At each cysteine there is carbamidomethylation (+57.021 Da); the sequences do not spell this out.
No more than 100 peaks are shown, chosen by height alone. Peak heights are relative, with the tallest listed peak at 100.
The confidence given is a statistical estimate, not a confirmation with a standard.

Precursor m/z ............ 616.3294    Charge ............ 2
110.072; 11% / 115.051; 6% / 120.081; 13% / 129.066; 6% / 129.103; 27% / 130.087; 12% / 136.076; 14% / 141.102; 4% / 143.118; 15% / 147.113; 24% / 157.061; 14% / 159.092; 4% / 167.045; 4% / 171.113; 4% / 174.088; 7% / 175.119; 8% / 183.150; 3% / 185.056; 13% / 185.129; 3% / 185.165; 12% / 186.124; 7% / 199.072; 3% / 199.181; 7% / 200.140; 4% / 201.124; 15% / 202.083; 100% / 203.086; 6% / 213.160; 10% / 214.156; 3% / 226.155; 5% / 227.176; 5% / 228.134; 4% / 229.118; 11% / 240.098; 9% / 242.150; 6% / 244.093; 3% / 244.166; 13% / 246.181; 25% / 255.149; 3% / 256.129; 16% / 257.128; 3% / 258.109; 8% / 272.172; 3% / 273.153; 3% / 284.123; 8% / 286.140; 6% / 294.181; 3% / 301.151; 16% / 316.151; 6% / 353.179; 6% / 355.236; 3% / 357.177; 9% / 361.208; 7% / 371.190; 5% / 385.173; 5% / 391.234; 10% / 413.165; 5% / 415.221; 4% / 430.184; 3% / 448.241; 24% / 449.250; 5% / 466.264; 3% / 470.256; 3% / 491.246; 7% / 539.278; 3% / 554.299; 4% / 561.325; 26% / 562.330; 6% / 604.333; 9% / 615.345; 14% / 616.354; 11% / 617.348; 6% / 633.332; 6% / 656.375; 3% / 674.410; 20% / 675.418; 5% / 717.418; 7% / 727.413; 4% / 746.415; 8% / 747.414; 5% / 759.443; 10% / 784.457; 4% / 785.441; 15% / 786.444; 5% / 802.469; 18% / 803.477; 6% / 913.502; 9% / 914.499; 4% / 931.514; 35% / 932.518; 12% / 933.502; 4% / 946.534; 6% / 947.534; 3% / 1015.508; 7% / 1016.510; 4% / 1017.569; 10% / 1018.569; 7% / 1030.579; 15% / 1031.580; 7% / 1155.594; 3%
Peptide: SNVEQILSDVK
Confidence in the match: 99%
Modified residues: none; Chemical formula: C52H90N14O20; Monoisotopic mass: 1230.6456 Da; Precursor error: -1.1 ppm; Intensity explained: 59%; Source protein: Paramyosin (GEV33_012666, A0A8J6L7Z8); Protein positions: 262-272; Taxon: Tenebrio molitor; Residues the ladder does not order: S1-N2
Ion assignments:
129.103 → y1-18
130.087 → y1-17
147.113 → y1
174.088 → a2
185.056 → b2-17
199.181 → int(IL-28)
201.124 → int(LS)
202.083 → b2
203.086 → b2+i
214.156 → int(QI-28)
227.176 → int(IL)
229.118 → int(VE)
240.098 → int(EQ-18)
242.150 → int(QI)
246.181 → y2
258.109 → int(EQ)
273.153 → a3
284.123 → b3-17
301.151 → b3
316.151 → int(LSD)
355.236 → int(QIL)
357.177 → int(VEQ)
361.208 → y3
413.165 → b4-17
415.221 → int(LSDV)
448.241 → y4
466.264 → y8^2
561.325 → y5
562.330 → y5+i
674.410 → y6
675.418 → y6+i
784.457 → y7-18
785.441 → y7-17
786.444 → y7-17+i
802.469 → y7
803.477 → y7+i
913.502 → y8-18
914.499 → y8-18+i
931.514 → y8
932.518 → y8+i
1030.579 → y9
1031.580 → y9+i

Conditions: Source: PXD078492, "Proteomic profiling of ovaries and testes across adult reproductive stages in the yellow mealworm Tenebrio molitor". Origin (species): Tenebrio molitor. Gonad proteins digested to peptides; EASY-nLC 1200 with C18 trap and 15 cm analytical column, 120-min gradient, Q Exactive HF, data-dependent acquisition. Sample conditions: material: ovary; time: 1 days post-eclosion. Proteins were digested with trypsin. The instrument in this experiment was Q Exactive HF; ions were fragmented by HCD.